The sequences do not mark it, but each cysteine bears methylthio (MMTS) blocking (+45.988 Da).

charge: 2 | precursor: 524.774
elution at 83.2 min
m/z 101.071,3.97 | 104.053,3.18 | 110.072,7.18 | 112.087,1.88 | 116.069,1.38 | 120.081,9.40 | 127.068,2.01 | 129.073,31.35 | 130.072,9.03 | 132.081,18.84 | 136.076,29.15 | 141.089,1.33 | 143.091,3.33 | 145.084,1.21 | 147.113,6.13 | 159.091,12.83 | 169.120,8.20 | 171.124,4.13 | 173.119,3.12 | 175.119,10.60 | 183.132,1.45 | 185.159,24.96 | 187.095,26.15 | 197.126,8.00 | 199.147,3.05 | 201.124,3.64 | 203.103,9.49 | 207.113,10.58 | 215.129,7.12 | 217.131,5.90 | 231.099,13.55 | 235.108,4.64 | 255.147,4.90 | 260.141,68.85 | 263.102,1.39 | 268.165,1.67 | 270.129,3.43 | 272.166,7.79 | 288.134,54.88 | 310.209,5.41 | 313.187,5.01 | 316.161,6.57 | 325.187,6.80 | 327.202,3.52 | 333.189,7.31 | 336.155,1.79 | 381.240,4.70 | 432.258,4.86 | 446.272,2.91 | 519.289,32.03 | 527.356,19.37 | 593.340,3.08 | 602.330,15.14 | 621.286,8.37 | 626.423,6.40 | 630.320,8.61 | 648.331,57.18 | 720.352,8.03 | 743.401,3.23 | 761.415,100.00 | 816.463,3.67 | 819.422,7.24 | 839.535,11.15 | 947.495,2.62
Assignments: y1 = 175.119, y3 = 333.189, y4 = 432.258, y5 = 519.289, y6 = 648.331, y7 = 761.415, y8 = 947.495, b2 = 288.134, y3-NH3 = 316.161, y6-H2O = 630.320, y7-H2O = 743.401, a2 = 260.141, int(VT) = 201.124, immonium R-NH3 = 112.087, immonium W = 159.091
Proposed peptide: TWIESVTGR
Estimated confidence: almost certain, 99%
Molecular formula: C46H73N13O15
Calculated monoisotopic mass: 1047.5349 Da
Intensity explained: 49%
Residues the ladder does not order: T7-G8

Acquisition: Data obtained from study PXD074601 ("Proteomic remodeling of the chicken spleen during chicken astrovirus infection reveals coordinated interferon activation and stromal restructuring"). Taxon: Gallus gallus. Sample details: strain: specific-pathogen-free White Leghorn; material: spleen; time: 4 days post-infection. Proteins were digested with trypsin. The mass spectrometer used for acquisition was Q Exactive.